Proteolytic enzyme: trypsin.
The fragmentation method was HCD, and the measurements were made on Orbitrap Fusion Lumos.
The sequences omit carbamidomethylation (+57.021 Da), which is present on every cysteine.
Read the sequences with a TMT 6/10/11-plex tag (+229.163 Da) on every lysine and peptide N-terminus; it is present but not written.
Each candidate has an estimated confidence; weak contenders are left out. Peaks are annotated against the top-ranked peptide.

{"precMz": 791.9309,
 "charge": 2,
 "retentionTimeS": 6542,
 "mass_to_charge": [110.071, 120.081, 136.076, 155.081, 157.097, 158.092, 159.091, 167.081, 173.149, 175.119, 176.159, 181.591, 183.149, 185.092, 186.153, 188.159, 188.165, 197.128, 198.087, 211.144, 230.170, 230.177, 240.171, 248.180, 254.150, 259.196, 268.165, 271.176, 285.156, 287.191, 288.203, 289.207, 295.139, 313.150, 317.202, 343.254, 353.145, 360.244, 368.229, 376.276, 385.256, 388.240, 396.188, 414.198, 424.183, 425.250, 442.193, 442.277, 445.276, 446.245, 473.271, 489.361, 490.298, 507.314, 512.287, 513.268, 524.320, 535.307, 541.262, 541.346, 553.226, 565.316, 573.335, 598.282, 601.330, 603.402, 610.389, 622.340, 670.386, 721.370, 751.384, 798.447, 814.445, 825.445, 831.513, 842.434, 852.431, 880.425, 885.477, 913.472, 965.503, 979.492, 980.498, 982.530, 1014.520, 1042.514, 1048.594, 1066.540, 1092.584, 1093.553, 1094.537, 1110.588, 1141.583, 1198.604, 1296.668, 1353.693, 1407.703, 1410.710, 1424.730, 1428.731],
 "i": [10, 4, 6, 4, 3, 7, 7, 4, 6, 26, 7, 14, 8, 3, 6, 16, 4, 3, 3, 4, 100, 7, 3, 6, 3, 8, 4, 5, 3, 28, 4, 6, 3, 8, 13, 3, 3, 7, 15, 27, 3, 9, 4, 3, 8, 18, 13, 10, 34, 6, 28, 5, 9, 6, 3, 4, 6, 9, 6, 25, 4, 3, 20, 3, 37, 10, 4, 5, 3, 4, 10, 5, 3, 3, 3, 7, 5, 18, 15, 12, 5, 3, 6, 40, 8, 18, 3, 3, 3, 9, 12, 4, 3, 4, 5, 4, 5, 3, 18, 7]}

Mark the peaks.
GP internal (155.081) | VG internal (157.097) | y1-NH3 (158.092) | Imm-W (159.091) | PS-H2O internal (167.081) | y1 (175.119) | PL-CO internal (183.149) | PS internal (185.092) | PL internal (211.144) | tag ion (230.170) | VGP internal (254.150) | a1 (259.196) | GPL internal (268.165) | y2-NH3 (271.176) | b1 (287.191) | y2 (288.203) | QPS-H2O internal (295.139) | QPS internal (313.150) | y3-NH3 (368.229) | y3 (385.256) | y4-NH3 (425.250) | PSGAE internal (442.193) | y4 (442.277) | a2 (445.276) | b2 (473.271) | y5-NH3 (524.320) | PSGAEV internal (541.262) | y5 (541.346) | a3 (573.335) | b3 (601.330) | y6 (670.386) | y8 (798.447) | a6 (814.445) | b6 (842.434) | y9 (885.477) | b7 (913.472) | y10-NH3 (965.503) | y10 (982.530) | a8 (1014.520) | b8 (1042.514) | y11-H2O (1092.584) | y11-NH3 (1093.553) | y11 (1110.588) | b9 (1141.583) | b10 (1198.604) | y12 (1296.668)

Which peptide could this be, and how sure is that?
GWQPSGAEVGPLR, high
Probable co-eluting peptide: SAFSEEVNIK, charge 2, m/z 791.45; its peaks: y1 (376.276) | b2 (388.240) | y2 (489.361) | b3 (535.307) | y3 (603.402) | b4 (622.340) | b5 (751.384) | y5 (831.513) | b6 (880.425) | b7 (979.492)